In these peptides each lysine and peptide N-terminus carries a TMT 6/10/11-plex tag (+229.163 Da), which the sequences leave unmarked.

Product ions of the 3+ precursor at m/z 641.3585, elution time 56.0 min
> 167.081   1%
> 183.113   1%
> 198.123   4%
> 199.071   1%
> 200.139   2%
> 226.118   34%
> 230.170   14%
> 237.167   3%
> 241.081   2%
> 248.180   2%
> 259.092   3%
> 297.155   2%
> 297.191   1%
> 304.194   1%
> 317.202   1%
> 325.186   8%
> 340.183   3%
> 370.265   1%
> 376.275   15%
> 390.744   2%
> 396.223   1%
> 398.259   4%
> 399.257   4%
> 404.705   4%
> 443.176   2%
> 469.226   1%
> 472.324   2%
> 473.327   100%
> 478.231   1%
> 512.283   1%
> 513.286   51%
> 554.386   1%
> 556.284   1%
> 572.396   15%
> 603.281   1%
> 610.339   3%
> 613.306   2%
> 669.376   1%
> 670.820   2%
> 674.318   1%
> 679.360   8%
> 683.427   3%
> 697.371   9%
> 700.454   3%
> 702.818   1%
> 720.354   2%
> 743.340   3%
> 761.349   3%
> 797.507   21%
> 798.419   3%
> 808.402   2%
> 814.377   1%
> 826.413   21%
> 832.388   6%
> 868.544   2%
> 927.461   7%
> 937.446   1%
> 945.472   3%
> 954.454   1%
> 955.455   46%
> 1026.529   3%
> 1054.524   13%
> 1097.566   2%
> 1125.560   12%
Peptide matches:
  PADPSEEVAPQVPK - 99%
Molecular formula: C80[13C]8H142N18[15N]2O27 | Share of listed intensity explained: 89% | Precursor neutral mass: 1921.054 Da | Residues the ladder does not order: none
Ion assignments:
198.123	internal PQ-CO
226.118	internal PQ
230.170	tag ion
237.167	y2^2
241.081	internal EE-H2O
259.092	internal EE
297.155	internal APQ
325.186	internal PQV
370.265	a2
376.275	y1
390.744	y5-NH3^2
396.223	internal VAPQ
398.259	b2
399.257	y5^2
443.176	internal PSEE
473.327	y2
513.286	b3
554.386	y3-H2O
572.396	y3
610.339	b4
669.376	a5
679.360	b5-H2O
683.427	y4-NH3
697.371	b5
700.454	y4
797.507	y5
798.419	y13^2
808.402	b6-H2O
826.413	b6
868.544	y6
927.461	a7
937.446	b7-H2O
955.455	b7
1026.529	a8
1054.524	b8
1097.566	a9
1125.560	b9

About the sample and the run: Species: Drosophila melanogaster. Conditions of this sample: run type: fraction series; strain: w1118; material: thorax (skeletal muscle), male; mixed conditions: age 1 week and 8 weeks; fraction: 3. Proteolytic enzyme: trypsin. The measurements used Orbitrap Fusion as the mass spectrometer and HCD for fragmentation.